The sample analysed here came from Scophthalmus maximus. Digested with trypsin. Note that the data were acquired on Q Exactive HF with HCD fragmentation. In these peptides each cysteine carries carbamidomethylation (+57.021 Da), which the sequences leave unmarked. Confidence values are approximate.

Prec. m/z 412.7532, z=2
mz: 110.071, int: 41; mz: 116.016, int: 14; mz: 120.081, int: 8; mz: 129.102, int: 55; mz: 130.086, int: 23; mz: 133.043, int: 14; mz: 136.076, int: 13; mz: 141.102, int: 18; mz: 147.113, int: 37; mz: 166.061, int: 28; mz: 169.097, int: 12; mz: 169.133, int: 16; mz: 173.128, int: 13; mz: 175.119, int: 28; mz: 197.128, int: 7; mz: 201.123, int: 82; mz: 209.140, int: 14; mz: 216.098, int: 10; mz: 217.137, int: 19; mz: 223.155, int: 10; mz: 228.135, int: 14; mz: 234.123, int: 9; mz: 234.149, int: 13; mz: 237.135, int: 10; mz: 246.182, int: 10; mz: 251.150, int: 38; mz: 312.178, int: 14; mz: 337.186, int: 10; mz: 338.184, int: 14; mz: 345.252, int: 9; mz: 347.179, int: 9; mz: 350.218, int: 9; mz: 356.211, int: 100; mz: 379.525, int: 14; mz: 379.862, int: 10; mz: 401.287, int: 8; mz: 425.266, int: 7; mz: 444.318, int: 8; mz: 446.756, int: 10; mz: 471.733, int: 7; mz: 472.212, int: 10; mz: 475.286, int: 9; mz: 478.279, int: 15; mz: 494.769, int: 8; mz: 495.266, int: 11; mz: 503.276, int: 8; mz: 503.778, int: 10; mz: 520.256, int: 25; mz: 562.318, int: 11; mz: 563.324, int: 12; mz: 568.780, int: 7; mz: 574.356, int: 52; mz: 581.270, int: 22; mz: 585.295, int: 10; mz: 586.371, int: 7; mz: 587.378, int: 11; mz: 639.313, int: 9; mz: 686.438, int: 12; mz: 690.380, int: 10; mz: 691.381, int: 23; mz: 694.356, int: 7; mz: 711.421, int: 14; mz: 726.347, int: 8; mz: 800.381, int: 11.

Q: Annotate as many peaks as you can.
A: y1 +K at 147.113 | y4 +QIS at 475.286 | y5 +V at 574.356 | y6 +H at 711.421 | y6++ at 356.211 | b2 +IH at 251.150 | b3 +V at 350.218 | b4 +Q at 478.279 | y1-H2O at 129.102 | y1-NH3 at 130.086 | a2 at 223.155 | Imm-H at 110.071

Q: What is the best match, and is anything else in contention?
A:
1. IHVQISK, good, 95%

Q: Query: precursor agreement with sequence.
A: The expected m/z is 412.7531, making the error +0.3 ppm.

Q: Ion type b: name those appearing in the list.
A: b2, b3 and b4.

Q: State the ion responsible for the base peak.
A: The peak at m/z 356.211 belongs to y6++, i.e. the last 6 residues (HVQISK), charge 2+.

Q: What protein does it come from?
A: RRM domain-containing protein (F2P81_009522, A0A6A4T3X3), residues 184 to 190 (not unique: other genes encoding it, 5).